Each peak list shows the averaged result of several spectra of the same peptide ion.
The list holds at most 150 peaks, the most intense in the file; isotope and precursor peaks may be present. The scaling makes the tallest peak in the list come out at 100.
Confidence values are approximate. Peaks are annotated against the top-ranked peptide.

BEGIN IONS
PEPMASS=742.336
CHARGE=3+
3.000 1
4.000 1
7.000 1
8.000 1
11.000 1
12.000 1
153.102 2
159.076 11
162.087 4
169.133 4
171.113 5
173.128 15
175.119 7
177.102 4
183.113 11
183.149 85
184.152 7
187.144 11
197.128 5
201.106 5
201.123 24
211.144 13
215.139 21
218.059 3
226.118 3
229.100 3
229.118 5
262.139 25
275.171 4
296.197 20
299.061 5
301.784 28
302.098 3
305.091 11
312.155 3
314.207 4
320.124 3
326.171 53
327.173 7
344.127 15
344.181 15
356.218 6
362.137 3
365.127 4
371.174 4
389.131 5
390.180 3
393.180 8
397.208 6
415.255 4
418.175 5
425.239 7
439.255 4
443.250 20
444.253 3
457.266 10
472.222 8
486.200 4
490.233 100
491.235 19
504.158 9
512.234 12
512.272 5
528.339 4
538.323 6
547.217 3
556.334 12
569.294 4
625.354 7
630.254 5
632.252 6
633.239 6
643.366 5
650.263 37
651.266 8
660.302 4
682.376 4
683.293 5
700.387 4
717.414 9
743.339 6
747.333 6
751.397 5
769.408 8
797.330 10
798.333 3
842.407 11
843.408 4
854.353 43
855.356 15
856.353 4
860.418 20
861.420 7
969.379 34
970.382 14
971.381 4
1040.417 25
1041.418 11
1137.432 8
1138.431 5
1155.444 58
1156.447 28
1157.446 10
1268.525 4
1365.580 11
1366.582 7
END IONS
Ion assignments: 262.139 = y2; 393.180 = y3; 490.233 = y4; 650.263 = y5; 797.330 = y6; 854.353 = y7; 969.379 = y8; 1040.417 = y9; 1155.444 = y10; 1268.525 = y11; 1365.580 = y12; 683.293 = y12(2+); 201.123 = b2; 314.207 = b3; 443.250 = b4; 556.334 = b5; 643.366 = b6; 700.387 = b7; 860.418 = b8; 472.222 = y4-H2O; 632.252 = y5-H2O; 633.239 = y5-NH3; 1137.432 = y10-H2O; 183.113 = b2-H2O; 296.197 = b3-H2O; 425.239 = b4-H2O; 538.323 = b5-H2O; 625.354 = b6-H2O; 682.376 = b7-H2O; 842.407 = b8-H2O; 173.128 = a2; 415.255 = a4; 528.339 = a5; 183.149 = int PI-CO; 187.144 = int TL-CO; 197.128 = int TL-H2O; 201.106 = int PM-CO; 211.144 = int PI; 215.139 = int TL; 218.059 = int GC(cam); 229.100 = int PM; 229.118 = int ID; 302.098 = int DAD; 305.091 = int SGC(cam); 320.124 = int DGF; 326.171 = int PID; 344.127 = int PMD; 344.181 = int TLE; 356.218 = int LEL; 365.127 = int GFC(cam); 371.174 = int C(cam)PI; 389.131 = int C(cam)PM; 397.208 = int PIDA; 418.175 = int LSGC(cam); 457.266 = int TLEL; 486.200 = int C(cam)PID; 504.158 = int C(cam)PMD; 512.234 = int PIDAD; 184.152 = int PI-CO+i; 327.173 = int PID+i; 444.253 = b4+i; 491.235 = y4+i; 651.266 = y5+i; 798.333 = y6+i; 843.408 = b8-H2O+i; 855.356 = y7+i; 856.353 = y7+2i; 861.420 = b8+i; 970.382 = y8+i; 971.381 = y8+2i; 1041.418 = y9+i; 1138.431 = y10-H2O+i; 1156.447 = y10+i; 1157.446 = y10+2i; 1366.582 = y12+i
Rank 1: VTLELSGC(cam)PIDADGFC(cam)PMDK (prob. 99%)
Modifications: carbamidomethylation on C8 and carbamidomethylation on C16; Molecular formula: C94H149N23O33S3; Share of listed intensity explained: 88%; Source protein: Glucose-1-phosphatase (agp, P19926); Stretches of unproven order: V1-T2, D19-K20

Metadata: Sample from Escherichia coli. Dissociation method: HCD.